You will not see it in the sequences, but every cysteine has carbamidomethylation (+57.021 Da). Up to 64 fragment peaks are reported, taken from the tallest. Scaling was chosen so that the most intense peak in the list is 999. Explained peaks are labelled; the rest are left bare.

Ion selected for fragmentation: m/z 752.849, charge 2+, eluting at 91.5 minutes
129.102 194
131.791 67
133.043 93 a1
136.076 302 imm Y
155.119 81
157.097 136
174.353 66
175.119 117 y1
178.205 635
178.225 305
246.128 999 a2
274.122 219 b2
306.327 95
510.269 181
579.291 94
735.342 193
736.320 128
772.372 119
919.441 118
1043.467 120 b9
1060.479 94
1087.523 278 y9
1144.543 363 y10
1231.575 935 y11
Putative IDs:
- CISGPAFFYTGER - 0.99
Modified residues: only the fixed ones
Molecular formula: C68H97N17O20S
Theoretical neutral mass: 1503.6816 Da
Matched intensity: 58%
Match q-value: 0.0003
From protein: Meprin A subunit (EGK_14975, A0A8J8YQC1)
Protein's organism: Macaca mulatta
Observed mass: 1503.683 Da

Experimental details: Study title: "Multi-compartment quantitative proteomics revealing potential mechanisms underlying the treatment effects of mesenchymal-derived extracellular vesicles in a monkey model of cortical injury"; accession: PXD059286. Sample: Macaca mulatta. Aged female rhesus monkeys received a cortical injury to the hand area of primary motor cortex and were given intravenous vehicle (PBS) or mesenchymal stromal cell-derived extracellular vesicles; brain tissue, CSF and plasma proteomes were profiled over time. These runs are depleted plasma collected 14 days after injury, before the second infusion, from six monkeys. Sample conditions: material: depleted plasma; health: cortical injury of primary motor cortex; time: 14 days after injury (before second infusion). Enzymatic digestion was performed using trypsin. The peptide ions were fragmented by HCD; the mass spectrometer was Orbitrap Fusion Lumos.